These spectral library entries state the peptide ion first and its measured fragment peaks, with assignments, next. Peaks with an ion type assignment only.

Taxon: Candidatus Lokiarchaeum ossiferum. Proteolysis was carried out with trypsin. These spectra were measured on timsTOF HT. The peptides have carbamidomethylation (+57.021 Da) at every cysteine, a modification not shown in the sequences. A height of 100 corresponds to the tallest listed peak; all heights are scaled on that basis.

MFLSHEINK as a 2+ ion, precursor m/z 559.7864
{251.120, 46} a2
{261.155, 7} y2
{279.115, 21} b2
{354.138, 4} int SHE
{364.186, 4} y6 2+
{374.237, 9} y3
{420.729, 8} y7 2+
{467.227, 16} int LSHE
{485.252, 7} int FLSH
{485.270, 4} y4-H2O
{494.265, 22} y8 2+
{503.290, 4} y4
{598.281, 7} b5-H2O
{616.291, 10} b5
{640.342, 29} y5
{710.360, 6} y6-NH3
{727.373, 100} y6
{745.336, 22} b6
{823.440, 8} y7-NH3
{840.459, 74} y7
{858.420, 13} b7
{972.456, 5} b8
{987.528, 35} y8
Match probability: 99%

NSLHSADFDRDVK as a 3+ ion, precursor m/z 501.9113
{246.181, 37} y2
{354.649, 13} b7-NH3 2+
{390.206, 26} y6 2+
{411.162, 13} int HSAD
{496.237, 31} parent-NH3 3+
{522.227, 12} b5-NH3
{526.754, 19} y9 2+
{527.252, 22} y9 2+ isotope
{586.281, 13} y10-H2O 2+
{595.283, 100} y10 2+
{620.775, 12} b11-H2O 2+
{621.265, 26} b11-NH3 2+
{629.780, 97} b11 2+
{670.797, 10} b12-NH3 2+
{779.403, 24} y6
{965.469, 11} y8
{1052.506, 13} y9
Match probability: 99%

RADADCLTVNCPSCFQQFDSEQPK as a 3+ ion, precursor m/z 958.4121
{244.163, 25} y2
{355.198, 12} y3-NH3
{372.223, 13} y3
{492.726, 21} b9-H2O 2+
{558.757, 9} b10 2+
{638.775, 51} b11 2+
{703.335, 12} y6
{730.820, 9} b13 2+
{799.357, 55} y13 2+
{799.852, 100} y13 2+ isotope
{801.832, 10} b14-H2O 2+
{802.360, 13} b7
{850.396, 10} y7
{879.370, 45} y14 2+
{903.394, 30} b8
{948.381, 12} b16 2+
{952.400, 15} parent-H2O 3+
{978.461, 44} y8
{1002.458, 13} b9
{1106.512, 16} y9
{1107.509, 17} y9 isotope
{1116.516, 9} b10
{1276.543, 25} b11
{1315.533, 13} b22 2+
Match probability: 99%

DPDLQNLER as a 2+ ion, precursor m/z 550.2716
{286.147, 5} y2-H2O
{304.159, 5} y2
{326.169, 6} int PDL
{328.113, 39} b3
{413.202, 6} a4
{441.199, 9} b4
{484.241, 5} y8-NH3 2+
{492.759, 32} y8 2+
{514.256, 7} y4-NH3
{531.290, 22} y4
{541.258, 6} a5
{541.271, 9} parent-H2O 2+
{569.260, 5} b5
{641.335, 9} y5-H2O
{642.321, 23} y5-NH3
{659.345, 100} y5
{772.425, 21} y6
{887.457, 62} y7
Match probability: 99%

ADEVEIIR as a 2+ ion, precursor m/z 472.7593
{229.118, 3} int EV
{245.074, 4} int DE
{288.201, 7} y2
{298.102, 3} b3-H2O
{316.111, 22} b3
{401.286, 16} y3
{512.321, 2} y4-H2O
{530.328, 100} y4
{544.233, 2} b5
{629.398, 72} y5
{740.432, 22} y6-H2O
{741.407, 2} y6-NH3
{758.438, 72} y6
{855.461, 3} y7-H2O
{873.467, 36} y7
Match probability: 99%

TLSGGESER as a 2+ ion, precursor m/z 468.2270
{215.142, 1} b2
{317.643, 2} y6 2+
{459.223, 3} parent-H2O 2+
{459.719, 3} parent-NH3 2+
{520.236, 2} y4
{577.256, 5} y5
{617.254, 3} y6-NH3
{634.280, 17} y6
{703.296, 1} y7-H2O
{704.279, 2} y7-NH3
{721.310, 100} y7
{834.385, 1} y8
Match probability: 99%